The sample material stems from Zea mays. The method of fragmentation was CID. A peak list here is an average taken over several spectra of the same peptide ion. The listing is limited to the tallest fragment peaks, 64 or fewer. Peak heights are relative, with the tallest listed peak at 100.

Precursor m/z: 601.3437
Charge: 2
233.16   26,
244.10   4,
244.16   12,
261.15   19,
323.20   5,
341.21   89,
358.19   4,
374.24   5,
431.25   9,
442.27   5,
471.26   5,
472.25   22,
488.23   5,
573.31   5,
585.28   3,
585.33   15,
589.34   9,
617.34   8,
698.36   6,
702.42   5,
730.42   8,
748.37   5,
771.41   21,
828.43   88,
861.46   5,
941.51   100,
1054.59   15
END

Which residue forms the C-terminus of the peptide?
K (lysine).

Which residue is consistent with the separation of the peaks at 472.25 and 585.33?
The observed gap, 113.08, agrees with the residue mass of leucine or isoleucine (L/I), 113.08.

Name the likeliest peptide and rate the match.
{"FLLGWLMPPK": 0.99}

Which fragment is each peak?
y8: 941.51
y3: 341.21
y7: 828.43
a2: 233.16
y4: 472.25
y6: 771.41
b2: 261.15
y5: 585.33
y9: 1054.59
y2: 244.16
a5: 589.34
b4: 431.25
b6: 730.42
b5: 617.34
int. GWLM: 488.23
a6: 702.42
b7: 861.46
b3: 374.24
y3-H2O: 323.20
y8²⁺: 471.26
int. GW: 244.10

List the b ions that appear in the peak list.
b2, b3, b4, b5, b6 and b7.